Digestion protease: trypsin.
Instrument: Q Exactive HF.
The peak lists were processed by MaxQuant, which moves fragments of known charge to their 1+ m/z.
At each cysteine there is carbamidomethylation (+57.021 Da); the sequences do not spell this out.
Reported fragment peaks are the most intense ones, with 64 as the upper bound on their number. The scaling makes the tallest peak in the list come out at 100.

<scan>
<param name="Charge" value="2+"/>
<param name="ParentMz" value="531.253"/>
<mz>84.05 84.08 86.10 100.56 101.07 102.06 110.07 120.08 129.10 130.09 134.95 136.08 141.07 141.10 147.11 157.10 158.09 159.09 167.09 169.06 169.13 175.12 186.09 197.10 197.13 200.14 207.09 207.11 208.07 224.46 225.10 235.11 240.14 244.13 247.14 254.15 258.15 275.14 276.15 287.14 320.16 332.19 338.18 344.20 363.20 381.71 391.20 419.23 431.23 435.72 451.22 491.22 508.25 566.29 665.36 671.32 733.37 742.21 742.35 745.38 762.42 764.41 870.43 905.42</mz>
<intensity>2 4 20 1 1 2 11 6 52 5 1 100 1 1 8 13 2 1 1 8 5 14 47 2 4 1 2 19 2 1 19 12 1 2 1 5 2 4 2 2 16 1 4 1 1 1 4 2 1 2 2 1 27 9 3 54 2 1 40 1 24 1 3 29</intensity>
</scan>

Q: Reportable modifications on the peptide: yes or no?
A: No reportable modification.

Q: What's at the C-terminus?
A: Arginine [R].

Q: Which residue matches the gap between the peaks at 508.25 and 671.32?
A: Measured gap 163.07 versus residue mass 163.06: a match to tyrosine (Y).

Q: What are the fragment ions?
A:
- y1, 175.12
- y4, 508.25
- y5, 671.32
- y6, 742.35
- y7, 905.42
- b2, 157.10
- b3, 320.16
- b4, 391.20
- y1-NH3, 158.09
- y2-NH3, 287.14
- a2, 129.10
- a4, 363.20
- int YA-CO, 207.11
- int YA, 235.11
- Imm-E-H2O, 84.05
- Imm-E, 102.06
- Imm-F, 120.08
- Imm-Y, 136.08

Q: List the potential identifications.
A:
1. GVYAYGFER 90%

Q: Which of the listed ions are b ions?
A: b2, b3 and b4.